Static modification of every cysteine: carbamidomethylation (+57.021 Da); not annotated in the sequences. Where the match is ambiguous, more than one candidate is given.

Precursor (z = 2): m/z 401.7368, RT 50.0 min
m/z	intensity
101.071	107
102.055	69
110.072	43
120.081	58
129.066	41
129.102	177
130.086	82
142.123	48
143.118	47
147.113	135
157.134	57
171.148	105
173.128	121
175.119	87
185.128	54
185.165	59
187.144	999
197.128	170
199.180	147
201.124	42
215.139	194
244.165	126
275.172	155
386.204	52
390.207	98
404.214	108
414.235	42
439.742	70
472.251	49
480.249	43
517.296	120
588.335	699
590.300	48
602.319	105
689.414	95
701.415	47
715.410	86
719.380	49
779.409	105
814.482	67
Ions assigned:
187.144	a2
588.335	y6
215.139	b2
129.102	y1-H2O
197.128	b2-H2O
275.172	y3
147.113	y1
517.296	y5
404.214	y4
101.071	internal-GA-CO
130.086	y1-NH3
102.055	immonium E
157.134	internal-IA-CO
185.128	internal-IA
386.204	y4-H2O
701.415	y7
201.124	y2-NH3
129.066	internal-GA
Leading candidate: TIALEGAK
Confidence in the match: secure, 99%
Also possible: -
Modified residues: none
Elemental formula: C35H63N9O12
Explained intensity: 66%
Backbone bonds with an ion: 6 of 7
Source protein: Peroxisomal hydratase-dehydrogenase-epimerase (FOX2, Q02207)
Protein's organism: Saccharomyces cerevisiae
Precursor neutral mass: 801.459 Da

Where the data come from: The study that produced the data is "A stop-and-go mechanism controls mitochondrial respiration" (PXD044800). Organism(s): Saccharomyces cerevisiae. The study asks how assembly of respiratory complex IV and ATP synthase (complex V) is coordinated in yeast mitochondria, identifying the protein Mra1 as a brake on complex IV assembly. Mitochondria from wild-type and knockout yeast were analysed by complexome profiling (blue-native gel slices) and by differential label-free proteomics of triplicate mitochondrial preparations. Sample details: material: mitochondria. The sample was digested using trypsin. Source instrument: Orbitrap Exploris 480.